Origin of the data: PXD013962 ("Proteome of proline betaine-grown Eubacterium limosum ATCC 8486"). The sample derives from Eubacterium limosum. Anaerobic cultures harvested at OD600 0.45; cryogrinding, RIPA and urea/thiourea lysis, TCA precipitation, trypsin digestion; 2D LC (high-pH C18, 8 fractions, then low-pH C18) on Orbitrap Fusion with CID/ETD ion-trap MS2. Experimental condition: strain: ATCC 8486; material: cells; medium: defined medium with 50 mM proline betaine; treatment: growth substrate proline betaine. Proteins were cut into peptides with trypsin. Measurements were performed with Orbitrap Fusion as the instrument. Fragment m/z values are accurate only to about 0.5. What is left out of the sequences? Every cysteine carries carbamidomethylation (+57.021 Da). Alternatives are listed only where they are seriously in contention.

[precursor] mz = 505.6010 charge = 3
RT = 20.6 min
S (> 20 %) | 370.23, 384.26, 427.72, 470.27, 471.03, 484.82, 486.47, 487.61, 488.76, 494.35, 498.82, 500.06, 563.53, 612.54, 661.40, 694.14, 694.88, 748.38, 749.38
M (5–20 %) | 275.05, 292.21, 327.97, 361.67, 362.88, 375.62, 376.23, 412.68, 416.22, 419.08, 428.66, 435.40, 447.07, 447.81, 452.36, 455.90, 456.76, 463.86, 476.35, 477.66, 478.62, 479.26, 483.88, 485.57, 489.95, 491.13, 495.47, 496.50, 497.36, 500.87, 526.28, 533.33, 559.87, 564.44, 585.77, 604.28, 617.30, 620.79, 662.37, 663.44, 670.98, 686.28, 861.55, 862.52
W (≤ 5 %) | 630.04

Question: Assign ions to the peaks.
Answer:
416.22: y3 +LQR
604.28: y5 +GM
661.40: y6 +G
748.38: y7 +S
861.55: y8 +L
612.54: y11^2+ +PHQ
694.14: y12^2+ +Y
292.21: b2 +KY
526.28: b4 +PH
327.97: b5^2+ +Q
384.26: b6^2+ +L
427.72: b7^2+ +S
484.82: b9^2+ +GG
670.98: b12^2+ +MLQ
275.05: b2-NH3
662.37: y6 isotope
749.38: y7 isotope
862.52: y8 isotope

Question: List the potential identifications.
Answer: KYPHQLSGGMLQR
ID confidence: confident, 99%
Not ruled out: nothing close

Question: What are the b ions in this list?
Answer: b2, b4, b5, b6, b7, b9 and b12.

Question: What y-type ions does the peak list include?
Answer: y3, y5, y6, y7, y8, y11 and y12.

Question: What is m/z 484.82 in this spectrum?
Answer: At m/z 484.82: b9^2+, corresponding to the first 9 residues (KYPHQLSGG), charge 2+.

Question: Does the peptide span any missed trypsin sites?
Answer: The peptide has 1, after K1.